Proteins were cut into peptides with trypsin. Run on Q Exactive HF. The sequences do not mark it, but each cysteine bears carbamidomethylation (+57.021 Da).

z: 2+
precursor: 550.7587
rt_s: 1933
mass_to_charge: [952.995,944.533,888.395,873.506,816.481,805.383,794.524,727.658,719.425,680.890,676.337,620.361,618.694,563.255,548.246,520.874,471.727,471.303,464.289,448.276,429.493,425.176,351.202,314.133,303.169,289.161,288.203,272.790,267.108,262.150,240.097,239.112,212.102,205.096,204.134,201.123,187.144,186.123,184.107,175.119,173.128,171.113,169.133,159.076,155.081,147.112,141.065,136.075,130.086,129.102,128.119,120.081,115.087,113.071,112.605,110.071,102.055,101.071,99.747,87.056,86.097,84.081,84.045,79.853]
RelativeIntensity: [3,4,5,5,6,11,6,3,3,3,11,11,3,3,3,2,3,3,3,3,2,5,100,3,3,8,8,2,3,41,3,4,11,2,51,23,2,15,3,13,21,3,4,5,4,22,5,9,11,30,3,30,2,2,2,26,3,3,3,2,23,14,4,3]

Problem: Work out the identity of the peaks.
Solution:
ion	m/z
y1	175.119
y2	262.150
y4	563.255
y5	676.337
y6	805.383
y7++	471.727
b2	159.076
b4	425.176
b2-H2O	141.065
imm(E-H2O)	84.045
imm(L/I)	86.097
imm(E)	102.055
imm(H)	110.071

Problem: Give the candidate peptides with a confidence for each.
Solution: GTHELWDSR, near certain

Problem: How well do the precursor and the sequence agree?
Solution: Taking 550.7596 as the calculated m/z, the error equals -1.7 ppm.

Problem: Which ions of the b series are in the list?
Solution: b2 and b4.

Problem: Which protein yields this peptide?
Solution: 1,4-alpha-glucan branching enzyme (A0A3Q0KJC9), residues 303 to 311; the same sequence is also encoded elsewhere (other genes: 1).